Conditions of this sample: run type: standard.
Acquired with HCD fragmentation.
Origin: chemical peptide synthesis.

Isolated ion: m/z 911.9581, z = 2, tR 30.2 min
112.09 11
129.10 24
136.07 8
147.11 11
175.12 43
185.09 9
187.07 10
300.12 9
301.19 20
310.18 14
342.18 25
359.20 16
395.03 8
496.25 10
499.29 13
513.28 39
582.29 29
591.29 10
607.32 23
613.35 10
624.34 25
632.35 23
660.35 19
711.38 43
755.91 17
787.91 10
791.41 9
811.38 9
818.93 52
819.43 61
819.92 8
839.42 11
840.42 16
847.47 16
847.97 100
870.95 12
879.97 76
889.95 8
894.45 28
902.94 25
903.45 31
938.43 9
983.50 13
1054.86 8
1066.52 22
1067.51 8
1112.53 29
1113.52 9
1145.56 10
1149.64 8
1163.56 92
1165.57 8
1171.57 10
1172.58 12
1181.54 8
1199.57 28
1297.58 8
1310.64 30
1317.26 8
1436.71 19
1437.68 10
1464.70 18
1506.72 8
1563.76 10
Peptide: GELGRFPPEESPPAPSR
Estimated confidence: 99%
Lower-ranked matches: none in contention
Modifications: none | Elemental formula: C80H123N23O26 | Matched intensity: 59%
Assignments:
112.09 11 immonium R-NH3
129.10 24 none
136.07 8 none
147.11 11 none
175.12 43 y1
185.09 9 internal SP
187.07 10 b2
300.12 9 none
301.19 20 none
310.18 14 none
342.18 25 y3-NH3
359.20 16 y3
395.03 8 none
496.25 10 b5-NH3
499.29 13 none
513.28 39 b5
582.29 29 y11^2
591.29 10 none
607.32 23 y6-NH3
613.35 10 none
624.34 25 y6
632.35 23 a6
660.35 19 b6
711.38 43 y7
755.91 17 none
787.91 10 none
791.41 9 none
811.38 9 none
818.93 52 y15^2
819.43 61 y15^2+i
819.92 8 none
839.42 11 none
840.42 16 y8
847.47 16 none
847.97 100 none
870.95 12 none
879.97 76 none
889.95 8 none
894.45 28 none
902.94 25 none
903.45 31 prec-NH3^2
938.43 9 none
983.50 13 b9
1054.86 8 none
1066.52 22 y10
1067.51 8 none
1112.53 29 b10
1113.52 9 none
1145.56 10 y11-H2O
1149.64 8 none
1163.56 92 y11
1165.57 8 none
1171.57 10 a11
1172.58 12 a11+i
1181.54 8 none
1199.57 28 b11
1297.58 8 none
1310.64 30 y12
1317.26 8 none
1436.71 19 a14
1437.68 10 none
1464.70 18 b14
1506.72 8 y14-NH3
1563.76 10 none